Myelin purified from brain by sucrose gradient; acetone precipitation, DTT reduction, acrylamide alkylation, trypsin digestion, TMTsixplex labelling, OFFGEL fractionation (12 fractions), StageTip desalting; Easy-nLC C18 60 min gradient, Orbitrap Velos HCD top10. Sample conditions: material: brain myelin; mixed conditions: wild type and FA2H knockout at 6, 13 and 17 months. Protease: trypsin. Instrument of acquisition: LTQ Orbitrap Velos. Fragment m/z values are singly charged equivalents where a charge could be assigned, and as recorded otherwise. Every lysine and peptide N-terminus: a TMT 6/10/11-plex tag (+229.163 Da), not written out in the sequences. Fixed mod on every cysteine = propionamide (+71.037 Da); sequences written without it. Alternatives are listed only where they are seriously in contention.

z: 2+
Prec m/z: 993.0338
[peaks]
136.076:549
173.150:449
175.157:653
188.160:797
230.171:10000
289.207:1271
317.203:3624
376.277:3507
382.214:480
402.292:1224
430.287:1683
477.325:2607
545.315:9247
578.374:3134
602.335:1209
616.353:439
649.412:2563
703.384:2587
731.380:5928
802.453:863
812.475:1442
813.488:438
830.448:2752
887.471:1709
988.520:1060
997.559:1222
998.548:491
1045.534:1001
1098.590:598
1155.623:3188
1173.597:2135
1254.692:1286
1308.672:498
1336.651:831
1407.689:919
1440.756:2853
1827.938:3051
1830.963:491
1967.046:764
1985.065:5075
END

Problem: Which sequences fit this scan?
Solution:
1) SLDGEVGTGQYATTK (0.99)

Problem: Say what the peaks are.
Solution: 230.171 = whole tag, 545.315 = b3, 731.380 = b5, 1985.065 = prec, 317.203 = b1, 376.277 = y1, 1155.623 = y9, 578.374 = y3, 1440.756 = y12, 830.448 = b6, 477.325 = y2, 703.384 = a5, 649.412 = y4, 1173.597 = b10, 887.471 = b7, 430.287 = b2, 812.475 = y5, 1254.692 = y10, 289.207 = a1, 402.292 = a2, 997.559 = y7, 602.335 = b4, 988.520 = b8, 1045.534 = b9, 1407.689 = b12, 802.453 = a6, 1336.651 = b11, 136.076 = immonium Y, 1308.672 = a11

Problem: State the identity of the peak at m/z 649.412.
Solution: m/z: 649.412 | Ion: y4 | Description: the last 4 residues (ATTK), charge 1+

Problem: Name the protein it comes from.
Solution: Isoform 7 of Band 4.1-like protein 3 (Epb41l3, Q9WV92-7), residues 451 to 465 (other genes whose proteins hold it: 1).

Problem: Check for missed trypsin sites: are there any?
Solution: It has none.

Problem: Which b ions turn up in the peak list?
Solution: b1, b2, b3, b4, b5, b6, b7, b8, b9, b10, b11 and b12.